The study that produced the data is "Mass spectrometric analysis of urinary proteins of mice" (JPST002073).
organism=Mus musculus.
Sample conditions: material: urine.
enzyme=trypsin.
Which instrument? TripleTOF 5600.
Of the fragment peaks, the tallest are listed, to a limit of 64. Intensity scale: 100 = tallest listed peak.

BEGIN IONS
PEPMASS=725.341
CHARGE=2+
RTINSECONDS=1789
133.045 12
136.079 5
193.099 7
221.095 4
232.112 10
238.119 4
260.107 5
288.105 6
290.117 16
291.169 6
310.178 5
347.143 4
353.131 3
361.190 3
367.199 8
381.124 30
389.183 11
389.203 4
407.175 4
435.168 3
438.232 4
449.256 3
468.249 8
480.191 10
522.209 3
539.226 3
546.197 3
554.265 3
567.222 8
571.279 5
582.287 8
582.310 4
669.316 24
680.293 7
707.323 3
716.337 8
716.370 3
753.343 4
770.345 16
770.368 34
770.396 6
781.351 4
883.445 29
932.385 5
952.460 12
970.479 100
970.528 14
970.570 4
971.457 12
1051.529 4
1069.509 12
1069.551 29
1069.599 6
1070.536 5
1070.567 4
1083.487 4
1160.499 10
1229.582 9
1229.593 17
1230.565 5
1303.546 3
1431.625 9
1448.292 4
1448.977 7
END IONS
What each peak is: 310.18 -> y2, 367.20 -> y3, 468.25 -> y4, 582.29 -> y5, 669.32 -> y6, 770.37 -> y7, 883.45 -> y8, 970.48 -> y9, 1069.55 -> y10, 1229.58 -> y11, 221.10 -> b2, 381.12 -> b3, 480.19 -> b4, 567.22 -> b5, 781.35 -> b7, 1083.49 -> b10, 1303.55 -> b12, 753.34 -> y7-NH3, 952.46 -> y9-H2O, 1051.53 -> y10-H2O, 193.10 -> a2, 353.13 -> a3, 539.23 -> a5, 716.34 -> parent-H2O++, 232.11 -> internal-C[+57.0215]V-CO, 260.11 -> internal-C[+57.0215]V, 389.20 -> internal-SLTS
First choice: GYC[+57.0215]VSLTSNTGYK
Match confidence: 0.99
Modifications: carbamidomethylation on C3
Species: Mus musculus
Stretches of unproven order: G1-Y2